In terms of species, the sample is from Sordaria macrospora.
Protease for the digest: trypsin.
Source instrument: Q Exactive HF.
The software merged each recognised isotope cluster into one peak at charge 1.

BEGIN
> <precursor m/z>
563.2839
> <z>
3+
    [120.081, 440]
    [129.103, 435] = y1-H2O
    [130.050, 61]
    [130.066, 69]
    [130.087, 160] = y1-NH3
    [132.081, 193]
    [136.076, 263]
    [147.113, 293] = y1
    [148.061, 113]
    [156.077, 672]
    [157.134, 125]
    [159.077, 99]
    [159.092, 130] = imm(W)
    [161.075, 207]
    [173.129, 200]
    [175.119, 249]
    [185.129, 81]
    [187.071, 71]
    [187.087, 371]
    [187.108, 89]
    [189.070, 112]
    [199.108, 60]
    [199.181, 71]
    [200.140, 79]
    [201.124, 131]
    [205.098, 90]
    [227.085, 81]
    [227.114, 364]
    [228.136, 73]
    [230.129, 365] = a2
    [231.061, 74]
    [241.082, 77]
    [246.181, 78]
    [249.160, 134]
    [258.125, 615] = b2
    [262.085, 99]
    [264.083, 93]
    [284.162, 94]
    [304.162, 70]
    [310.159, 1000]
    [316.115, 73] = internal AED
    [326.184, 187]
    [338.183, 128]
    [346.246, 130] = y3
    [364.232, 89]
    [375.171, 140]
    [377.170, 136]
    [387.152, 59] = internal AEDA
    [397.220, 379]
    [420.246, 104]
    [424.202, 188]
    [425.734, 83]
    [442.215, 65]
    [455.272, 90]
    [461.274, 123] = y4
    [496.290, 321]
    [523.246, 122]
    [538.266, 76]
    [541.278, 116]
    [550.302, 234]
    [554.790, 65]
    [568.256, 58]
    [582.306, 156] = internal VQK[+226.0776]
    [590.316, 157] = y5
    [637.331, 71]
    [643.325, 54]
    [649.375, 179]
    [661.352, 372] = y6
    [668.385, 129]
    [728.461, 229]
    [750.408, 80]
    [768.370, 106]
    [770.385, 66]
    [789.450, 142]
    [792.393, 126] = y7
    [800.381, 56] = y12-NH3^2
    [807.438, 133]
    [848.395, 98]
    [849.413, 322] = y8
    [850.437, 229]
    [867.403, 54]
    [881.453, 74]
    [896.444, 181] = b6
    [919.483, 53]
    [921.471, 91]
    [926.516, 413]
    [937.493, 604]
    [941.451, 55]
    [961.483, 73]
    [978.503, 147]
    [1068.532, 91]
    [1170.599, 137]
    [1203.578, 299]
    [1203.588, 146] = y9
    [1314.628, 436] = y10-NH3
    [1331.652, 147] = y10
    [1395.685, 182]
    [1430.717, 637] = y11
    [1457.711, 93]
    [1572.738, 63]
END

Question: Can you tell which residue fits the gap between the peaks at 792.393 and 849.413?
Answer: The difference is 57.020, which corresponds to glycine (G), residue mass 57.021.

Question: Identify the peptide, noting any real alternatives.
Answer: AWVQK[+226.0776]GMAEDAKK (90%)

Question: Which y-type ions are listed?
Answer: y1, y3, y4, y5, y6, y7, y8, y9, y10 and y11.

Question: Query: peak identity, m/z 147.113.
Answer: m/z 147.113 is y1: the last residue (K), charge 1+.

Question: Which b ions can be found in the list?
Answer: b2 and b6.